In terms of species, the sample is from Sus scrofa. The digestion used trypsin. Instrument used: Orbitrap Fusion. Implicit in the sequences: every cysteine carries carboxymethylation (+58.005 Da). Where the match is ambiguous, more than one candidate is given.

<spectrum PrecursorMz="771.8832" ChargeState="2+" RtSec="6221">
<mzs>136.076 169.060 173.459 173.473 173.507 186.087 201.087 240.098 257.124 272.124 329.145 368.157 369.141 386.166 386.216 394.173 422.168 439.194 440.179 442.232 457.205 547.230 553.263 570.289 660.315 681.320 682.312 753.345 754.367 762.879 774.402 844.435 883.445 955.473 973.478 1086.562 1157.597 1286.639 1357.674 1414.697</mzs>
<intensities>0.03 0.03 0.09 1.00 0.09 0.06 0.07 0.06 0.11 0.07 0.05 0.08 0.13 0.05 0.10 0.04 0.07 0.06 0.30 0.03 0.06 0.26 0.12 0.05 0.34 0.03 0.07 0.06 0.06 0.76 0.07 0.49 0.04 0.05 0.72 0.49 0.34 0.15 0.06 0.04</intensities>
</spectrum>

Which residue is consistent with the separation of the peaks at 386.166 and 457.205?
The residue matching the gap of 71.039 is alanine (A), residue mass 71.037.

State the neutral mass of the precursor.
It is 1541.752 Da, since (m/z − 1.00728) × 2 gives that value.

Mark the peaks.
386.22: y4, 547.23: y5 +C, 660.32: y6 +L, 844.44: y8 +AL, 973.48: y9 +E, 1086.56: y10 +L, 1157.60: y11 +A, 1286.64: y12 +E, 1357.67: y13 +A, 1414.70: y14 +G, 186.09: b2 +QG, 257.12: b3 +A, 386.17: b4 +E, 457.21: b5 +A, 570.29: b6 +L, 883.45: b9 +EAL, 955.47: y9-H2O, 169.06: b2-NH3, 240.10: b3-NH3, 368.16: b4-H2O, 369.14: b4-NH3, 439.19: b5-H2O, 440.18: b5-NH3, 553.26: b6-NH3, 681.32: b7-H2O, 682.31: b7-NH3, 753.35: b8-NH3, 762.88: precursor-H2O 2+, 201.09: int AE, 272.12: int AEA, 329.15: int GAEA

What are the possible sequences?
QGAEALEALLCGGPR
Assignment confidence: very high
Next best: none found

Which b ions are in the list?
b2, b3, b4, b5, b6 and b9.